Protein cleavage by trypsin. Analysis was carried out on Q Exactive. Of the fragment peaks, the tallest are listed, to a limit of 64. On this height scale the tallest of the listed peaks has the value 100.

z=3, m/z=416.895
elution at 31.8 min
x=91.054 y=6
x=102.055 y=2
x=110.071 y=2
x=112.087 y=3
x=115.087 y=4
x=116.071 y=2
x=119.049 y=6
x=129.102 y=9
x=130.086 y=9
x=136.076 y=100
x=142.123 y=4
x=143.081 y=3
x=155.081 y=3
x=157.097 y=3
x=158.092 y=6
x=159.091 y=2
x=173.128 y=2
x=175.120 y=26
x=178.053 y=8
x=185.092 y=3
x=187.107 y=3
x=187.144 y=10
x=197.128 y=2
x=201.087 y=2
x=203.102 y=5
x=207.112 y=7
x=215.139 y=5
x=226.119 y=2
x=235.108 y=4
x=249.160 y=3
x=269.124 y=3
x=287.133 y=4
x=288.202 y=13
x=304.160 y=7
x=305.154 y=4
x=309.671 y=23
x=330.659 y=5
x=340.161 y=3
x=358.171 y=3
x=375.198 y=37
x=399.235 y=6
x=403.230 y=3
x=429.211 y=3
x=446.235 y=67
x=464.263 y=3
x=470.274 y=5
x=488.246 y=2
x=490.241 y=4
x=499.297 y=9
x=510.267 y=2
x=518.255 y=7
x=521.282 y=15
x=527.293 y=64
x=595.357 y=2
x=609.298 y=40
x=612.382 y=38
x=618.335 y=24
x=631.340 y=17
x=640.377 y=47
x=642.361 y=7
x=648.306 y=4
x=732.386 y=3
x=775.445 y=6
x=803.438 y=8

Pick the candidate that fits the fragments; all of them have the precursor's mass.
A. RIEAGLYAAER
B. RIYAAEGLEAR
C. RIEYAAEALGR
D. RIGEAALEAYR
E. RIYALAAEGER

It's A: RIEAGLYAAER. Count the b and y ions that match: 12 for A, 3 for B, 3 for C, 3 for D and 3 for E.

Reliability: 99%
What each peak is: 175.120 y1; 304.160 y2; 375.198 y3; 446.235 y4; 609.298 y5; 305.154 y5^2+; 490.241 y9^2+; 399.235 b3; 470.274 b4; 527.293 b5; 640.377 b6; 803.438 b7; 158.092 y1-NH3; 287.133 y2-NH3; 358.171 y3-NH3; 429.211 y4-NH3; 510.267 b5-NH3; 464.263 b9-H2O^2+; 499.297 a5; 612.382 a6; 775.445 a7; 115.087 internal-AA-CO; 143.081 internal-AA; 201.087 internal-EA; 207.112 internal-YA-CO; 235.108 internal-YA; 102.055 E immonium; 112.087 R-NH3 immonium; 136.076 Y immonium